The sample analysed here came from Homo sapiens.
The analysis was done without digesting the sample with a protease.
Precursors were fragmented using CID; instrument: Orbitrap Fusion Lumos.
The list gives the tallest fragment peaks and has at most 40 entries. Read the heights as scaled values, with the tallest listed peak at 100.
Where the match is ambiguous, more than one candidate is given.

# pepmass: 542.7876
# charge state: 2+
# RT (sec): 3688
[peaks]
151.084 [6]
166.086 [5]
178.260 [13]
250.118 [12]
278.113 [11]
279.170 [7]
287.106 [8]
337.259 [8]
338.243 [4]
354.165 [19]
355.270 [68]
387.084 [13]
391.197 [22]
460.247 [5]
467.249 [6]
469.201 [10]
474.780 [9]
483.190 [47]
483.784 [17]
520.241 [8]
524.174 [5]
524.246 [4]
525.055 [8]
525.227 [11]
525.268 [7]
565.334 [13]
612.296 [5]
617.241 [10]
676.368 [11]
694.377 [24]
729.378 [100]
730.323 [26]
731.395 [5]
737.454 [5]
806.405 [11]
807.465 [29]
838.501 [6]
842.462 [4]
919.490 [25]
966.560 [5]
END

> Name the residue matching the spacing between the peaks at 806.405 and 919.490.
Observed difference: 113.085. Matching residue: leucine or isoleucine (L/I). Residue mass: 113.084.

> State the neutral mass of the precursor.
A neutral mass of 1083.561 Da follows from (m/z − 1.00728) × 2.

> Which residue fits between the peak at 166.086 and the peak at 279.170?
For a gap of 113.084, the match is leucine or isoleucine (L/I), with residue mass 113.084.

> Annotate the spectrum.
[(166.09, "y(1)"), (250.12, "a(2)"), (278.11, "b(2)"), (279.17, "y(2)"), (391.20, "b(3)"), (460.25, "b(8)²⁺"), (520.24, "b(4)"), (565.33, "y(5)"), (676.37, "y(6)-H2O"), (694.38, "y(6)"), (806.41, "b(7)"), (807.47, "y(7)"), (919.49, "b(8)")]

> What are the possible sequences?
NYIEGTKLF (prob. 99%)
Probable co-eluting peptide: KLLPGDLTQV, 2+, precursor 542.32. Ions: b(3) 355.27, y(7) 729.38, b(7) 737.45, b(8) 838.50, y(8) 842.46, b(9) 966.56